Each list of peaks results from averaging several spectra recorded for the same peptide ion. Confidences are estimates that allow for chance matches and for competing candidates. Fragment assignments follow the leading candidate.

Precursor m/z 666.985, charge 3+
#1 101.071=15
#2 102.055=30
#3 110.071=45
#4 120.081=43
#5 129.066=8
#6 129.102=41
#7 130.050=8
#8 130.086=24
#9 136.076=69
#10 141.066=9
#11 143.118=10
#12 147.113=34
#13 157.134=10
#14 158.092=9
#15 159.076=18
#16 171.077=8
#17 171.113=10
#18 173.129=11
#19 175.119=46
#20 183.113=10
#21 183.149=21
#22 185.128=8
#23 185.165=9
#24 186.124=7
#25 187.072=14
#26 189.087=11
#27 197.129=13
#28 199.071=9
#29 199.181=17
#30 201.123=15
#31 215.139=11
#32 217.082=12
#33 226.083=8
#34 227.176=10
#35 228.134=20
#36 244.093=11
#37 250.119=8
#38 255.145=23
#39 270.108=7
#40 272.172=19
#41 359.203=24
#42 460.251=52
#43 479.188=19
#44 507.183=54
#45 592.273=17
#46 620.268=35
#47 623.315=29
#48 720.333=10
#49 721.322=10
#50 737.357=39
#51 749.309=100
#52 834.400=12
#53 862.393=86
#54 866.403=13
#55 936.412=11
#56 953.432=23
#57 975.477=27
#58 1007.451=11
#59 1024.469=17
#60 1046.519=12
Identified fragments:
175.119,y(1)
272.172,y(2)
359.203,y(3)
460.251,y(4)
623.315,y(5)
737.357,y(6)
866.403,y(7)
953.432,y(8)
1024.469,y(9)
507.183,b(4)
620.268,b(5)
749.309,b(6)
862.393,b(7)
975.477,b(8)
1046.519,b(9)
158.092,y(1)-NH3
255.145,y(2)-NH3
720.333,y(6)-NH3
936.412,y(8)-NH3
1007.451,y(9)-NH3
479.188,a(4)
592.273,a(5)
721.322,a(6)
834.400,a(7)
141.066,int. AS-H2O
157.134,int. IA-CO
159.076,int. AS
171.077,int. TS-H2O
185.128,int. IA
189.087,int. TS
199.071,int. SE-H2O
199.181,int. LI-CO
217.082,int. SE
226.083,int. EN-H2O
227.176,int. LI
244.093,int. EN
102.055,Imm-E
110.071,Imm-H
136.076,Imm-Y
Peptide matches:
- Q(pyro)EEHIELIASENYTSPR | 0.99
Molecular formula: C86H131N23O32
Monoisotopic mass: 1997.9330 Da
Matched intensity: 74%
Backbone bonds with an ion: 13 of 16
Taxon: Escherichia coli
Residues the ladder does not order: Q1-H4

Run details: The sample under study is from Escherichia coli. Dissociation method: HCD.